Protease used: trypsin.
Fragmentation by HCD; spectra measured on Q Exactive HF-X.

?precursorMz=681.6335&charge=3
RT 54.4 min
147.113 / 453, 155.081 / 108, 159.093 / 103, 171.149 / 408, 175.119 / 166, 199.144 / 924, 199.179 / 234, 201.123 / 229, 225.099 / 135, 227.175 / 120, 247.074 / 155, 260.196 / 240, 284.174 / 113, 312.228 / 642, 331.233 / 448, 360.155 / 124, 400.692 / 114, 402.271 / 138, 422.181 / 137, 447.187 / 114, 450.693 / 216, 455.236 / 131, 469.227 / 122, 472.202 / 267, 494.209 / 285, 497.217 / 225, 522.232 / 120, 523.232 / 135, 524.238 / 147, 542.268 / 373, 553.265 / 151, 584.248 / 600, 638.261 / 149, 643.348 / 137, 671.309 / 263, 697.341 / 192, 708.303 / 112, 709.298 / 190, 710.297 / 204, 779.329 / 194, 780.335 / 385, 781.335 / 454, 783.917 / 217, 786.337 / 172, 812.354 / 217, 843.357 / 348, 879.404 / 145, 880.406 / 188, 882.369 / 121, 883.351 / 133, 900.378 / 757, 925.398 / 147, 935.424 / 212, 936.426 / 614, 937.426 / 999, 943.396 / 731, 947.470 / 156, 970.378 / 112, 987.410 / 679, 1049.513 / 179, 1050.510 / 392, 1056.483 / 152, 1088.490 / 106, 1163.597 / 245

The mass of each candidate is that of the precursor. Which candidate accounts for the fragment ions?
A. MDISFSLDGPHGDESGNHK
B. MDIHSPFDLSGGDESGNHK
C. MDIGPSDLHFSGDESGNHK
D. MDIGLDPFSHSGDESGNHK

Option B.

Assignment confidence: 0.99
Assigned peaks:
147.113	y1
284.174	y2
455.236	y4
542.268	y5
671.309	y6
786.337	y7
843.357	y8
422.181	y8²⁺
900.378	y9
450.693	y9²⁺
987.410	y10
494.209	y10²⁺
247.074	b2
360.155	b3
497.217	b4
584.248	b5
943.396	b8
472.202	b8²⁺
1056.483	b9
882.369	y9-H2O
883.351	y9-NH3
970.378	y10-NH3
447.187	int SPFD